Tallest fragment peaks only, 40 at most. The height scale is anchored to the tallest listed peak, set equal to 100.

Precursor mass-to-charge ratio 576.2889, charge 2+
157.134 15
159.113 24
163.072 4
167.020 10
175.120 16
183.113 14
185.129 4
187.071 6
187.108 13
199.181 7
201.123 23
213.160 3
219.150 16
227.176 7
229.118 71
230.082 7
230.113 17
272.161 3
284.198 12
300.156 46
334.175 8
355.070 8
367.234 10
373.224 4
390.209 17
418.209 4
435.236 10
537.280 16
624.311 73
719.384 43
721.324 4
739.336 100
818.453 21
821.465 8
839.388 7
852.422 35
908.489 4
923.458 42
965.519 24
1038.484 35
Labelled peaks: 157.134 = internal-AL-CO; 175.120 = y1+; 185.129 = internal-AL; 187.071 = internal-DA; 201.123 = a2+; 229.118 = b2+; 272.161 = a3+; 300.156 = b3+; 390.209 = y4+; 537.280 = y5+; 624.311 = y6+; 721.324 = y7-H2O+; 739.336 = y7+; 852.422 = y8+; 923.458 = y9+; 1038.484 = y10+
Leading candidate: LDALDSFGSAR (prob. 0.99)
Mods: none; Chemical formula: C49H78N14O18; Calculated monoisotopic mass: 1150.5619 Da; Precursor error: +1.2 ppm; Matched intensity: 64%; Bonds covered: 8 of 10; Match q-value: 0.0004; Organism: Rattus norvegicus; Neutral mass: 1150.563 Da

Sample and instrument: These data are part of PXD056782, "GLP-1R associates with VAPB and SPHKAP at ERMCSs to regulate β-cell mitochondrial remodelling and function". organism=Rattus norvegicus. Recorded for this sample: material: beta cell line (insulinoma cells); extract: anti-FLAG co-immunoprecipitate, on-bead tryptic digest. Digestion of the proteins employed trypsin. MS/MS on Q Exactive, fragmentation by HCD.